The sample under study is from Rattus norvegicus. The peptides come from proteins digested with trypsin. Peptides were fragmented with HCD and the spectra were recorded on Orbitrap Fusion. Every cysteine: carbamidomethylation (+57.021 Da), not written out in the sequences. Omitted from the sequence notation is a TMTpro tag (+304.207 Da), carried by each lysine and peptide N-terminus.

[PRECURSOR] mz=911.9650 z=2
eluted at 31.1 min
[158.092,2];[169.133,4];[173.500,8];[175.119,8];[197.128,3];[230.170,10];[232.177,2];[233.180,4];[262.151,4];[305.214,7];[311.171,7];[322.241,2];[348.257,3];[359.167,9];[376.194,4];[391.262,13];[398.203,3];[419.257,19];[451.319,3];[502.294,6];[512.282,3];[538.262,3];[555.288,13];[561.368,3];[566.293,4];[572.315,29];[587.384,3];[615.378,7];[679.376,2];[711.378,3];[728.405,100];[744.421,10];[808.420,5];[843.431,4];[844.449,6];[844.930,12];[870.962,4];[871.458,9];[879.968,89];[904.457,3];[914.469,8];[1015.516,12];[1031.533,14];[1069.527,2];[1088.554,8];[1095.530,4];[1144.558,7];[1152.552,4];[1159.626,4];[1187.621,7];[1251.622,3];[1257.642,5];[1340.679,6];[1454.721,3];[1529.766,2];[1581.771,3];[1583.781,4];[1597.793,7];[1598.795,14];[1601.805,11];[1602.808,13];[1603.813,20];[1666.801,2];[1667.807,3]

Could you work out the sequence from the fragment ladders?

At charge 2+, a precursor m/z of 911.9650 gives a neutral mass of 1821.915 Da.

y series, read from the C-terminus, beginning at water plus a proton (19.018):
y1 175.119: +156.101 = R
y2 262.151: +87.032 = S
y3 376.194: +114.043 = N
y5 572.315: +196.121 = possibly P + V (order not shown)
y? 728.405: +156.090 = possibly R, or G + V (order not shown)
y? 843.431: +115.026 = D
y? 914.469: +71.038 = A
y? 1015.516: +101.047 = T
y? 1144.558: +129.042 = E
y? 1257.642: +113.084 = L/I
The last y ion falls 565.28 short of MH+, which corresponds to possibly C(+57.02) + T, or M(+15.99) + N, after taking off the terminal +304.21 (order not shown)

The b ladder begins at 1.007 (a proton) and is read from the N-terminus:
b1 419.257: +418.250 = N with the terminal +304.21
b2 566.293: +147.036 = M(+15.99)
b3 679.376: +113.083 = L/I
b4 808.420: +129.044 = E
b? 1095.530: +287.110 = possibly T + W (order not shown)
b? 1152.552: +57.022 = G
b? 1251.622: +99.070 = V

Reading, N- to C-terminus: NM[Oxidation]LETADGV<gap 196.121>NSR (unresolved stretches are given as masses). L stands for leucine or isoleucine, which have the same mass.

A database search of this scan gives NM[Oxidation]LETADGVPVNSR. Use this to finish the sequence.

196.121 = PV (calculated 196.121)
The whole peptide comes to 1821.922 Da, against 1821.915 measured.

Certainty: very high
Fragment assignments: 158.09 -> y_1-NH3, 169.13 -> int VP-CO, 175.12 -> y_1, 197.13 -> int VP, 262.15 -> y_2, 305.21 -> whole tag, 311.17 -> int PVN, 359.17 -> y_3-NH3, 376.19 -> y_3, 391.26 -> a_1, 398.20 -> int PVNS, 419.26 -> b_1, 502.29 -> b_2-CH4SO, 555.29 -> y_5-NH3, 566.29 -> b_2, 572.32 -> y_5, 615.38 -> b_3-CH4SO, 679.38 -> b_3, 711.38 -> y_7-NH3, 728.41 -> y_7, 744.42 -> b_4-CH4SO, 808.42 -> b_4, 843.43 -> y_8, 879.97 -> precursor-CH4SO++, 914.47 -> y_9, 1015.52 -> y_10, 1031.53 -> b_7-CH4SO, 1088.55 -> b_8-CH4SO, 1095.53 -> b_7, 1144.56 -> y_11, 1152.55 -> b_8, 1187.62 -> b_9-CH4SO, 1251.62 -> b_9, 1257.64 -> y_12, 1340.68 -> y_13-CH4SO